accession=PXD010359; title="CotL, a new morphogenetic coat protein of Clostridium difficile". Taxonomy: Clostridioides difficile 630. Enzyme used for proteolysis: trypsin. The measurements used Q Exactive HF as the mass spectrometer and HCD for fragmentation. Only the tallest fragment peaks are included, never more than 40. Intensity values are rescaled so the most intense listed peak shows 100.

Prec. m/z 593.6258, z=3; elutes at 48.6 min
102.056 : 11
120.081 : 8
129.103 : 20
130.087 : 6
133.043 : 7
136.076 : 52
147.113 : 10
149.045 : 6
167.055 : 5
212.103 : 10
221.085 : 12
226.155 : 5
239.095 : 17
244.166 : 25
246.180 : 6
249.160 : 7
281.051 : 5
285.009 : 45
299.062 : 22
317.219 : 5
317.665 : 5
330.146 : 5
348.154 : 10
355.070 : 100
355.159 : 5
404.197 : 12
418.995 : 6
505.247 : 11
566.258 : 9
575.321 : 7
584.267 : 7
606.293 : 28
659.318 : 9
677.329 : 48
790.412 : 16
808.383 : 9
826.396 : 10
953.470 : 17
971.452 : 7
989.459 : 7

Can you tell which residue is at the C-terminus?
K, lysine.

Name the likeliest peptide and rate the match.
EKDPNIEYLATTC(+57.02)PK
Posterior probability: 99%

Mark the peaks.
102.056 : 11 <a1>
120.081 : 8 <unknown>
129.103 : 20 <y1-H2O>
130.087 : 6 <y1-NH3>
133.043 : 7 <imm C(cam)>
136.076 : 52 <imm Y>
147.113 : 10 <y1>
149.045 : 6 <unknown>
167.055 : 5 <unknown>
212.103 : 10 <internal PN>
221.085 : 12 <unknown>
226.155 : 5 <y2-H2O>
239.095 : 17 <unknown>
244.166 : 25 <y2>
246.180 : 6 <unknown>
249.160 : 7 <unknown>
281.051 : 5 <unknown>
285.009 : 45 <unknown>
299.062 : 22 <unknown>
317.219 : 5 <unknown>
317.665 : 5 <unknown>
330.146 : 5 <unknown>
348.154 : 10 <unknown>
355.070 : 100 <unknown>
355.159 : 5 <b3-H2O>
404.197 : 12 <y3>
418.995 : 6 <unknown>
505.247 : 11 <y4>
566.258 : 9 <b5-H2O>
575.321 : 7 <unknown>
584.267 : 7 <b5>
606.293 : 28 <y5>
659.318 : 9 <y6-H2O>
677.329 : 48 <y6>
790.412 : 16 <y7>
808.383 : 9 <b7-H2O>
826.396 : 10 <b7>
953.470 : 17 <y8>
971.452 : 7 <b8-H2O>
989.459 : 7 <b8>

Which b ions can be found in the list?
b5, b7 and b8.

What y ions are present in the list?
y1, y2, y3, y4, y5, y6, y7 and y8.